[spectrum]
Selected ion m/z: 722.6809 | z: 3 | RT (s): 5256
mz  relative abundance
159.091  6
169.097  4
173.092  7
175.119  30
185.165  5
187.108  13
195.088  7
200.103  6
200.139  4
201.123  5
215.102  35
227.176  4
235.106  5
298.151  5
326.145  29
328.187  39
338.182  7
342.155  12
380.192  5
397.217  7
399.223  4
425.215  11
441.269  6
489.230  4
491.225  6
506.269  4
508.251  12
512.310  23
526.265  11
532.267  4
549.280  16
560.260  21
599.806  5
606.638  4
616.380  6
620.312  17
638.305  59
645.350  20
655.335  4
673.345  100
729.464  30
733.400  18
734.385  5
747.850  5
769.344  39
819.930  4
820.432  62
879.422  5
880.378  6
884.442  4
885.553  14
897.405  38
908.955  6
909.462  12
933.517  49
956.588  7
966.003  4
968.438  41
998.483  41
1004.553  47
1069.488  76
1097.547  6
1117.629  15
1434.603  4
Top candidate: HGFFALPGGNVTAQMGGWYR
Estimated confidence: 99%
Mods: none
Precursor mass error: -2.6 ppm
Bonds covered: 13 of 19
Protein match: TRAP dicarboxylate transporter-DctP subunit (Pden_0193, A1AYG5)
Position in protein: 142-161
Fragment ions:
* 159.09 = imm W
* 173.09 = int(TA)
* 175.12 = y1
* 195.09 = b2
* 200.10 = int(AQ)
* 201.12 = int(VT)
* 326.15 = int(PGGN)
* 338.18 = y2
* 342.16 = b3
* 425.22 = int(PGGNV)
* 526.27 = int(PGGNVT)
* 532.27 = a5
* 549.28 = b11²⁺
* 560.26 = b5
* 599.81 = b12²⁺
* 638.31 = y5
* 645.35 = a6
* 655.34 = b6-H2O
* 673.35 = b6
* 769.34 = y6
* 880.38 = y7-NH3
* 884.44 = b9
* 897.41 = y7
* 968.44 = y8
* 998.48 = b10
* 1069.49 = y9
* 1097.55 = b11

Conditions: The sample under study is from Paracoccus denitrificans SD1. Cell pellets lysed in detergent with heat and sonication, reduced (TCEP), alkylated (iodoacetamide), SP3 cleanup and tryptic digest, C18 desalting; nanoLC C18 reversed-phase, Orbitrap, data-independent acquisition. Digestion enzyme: trypsin. Acquired on Orbitrap Exploris 480 with HCD.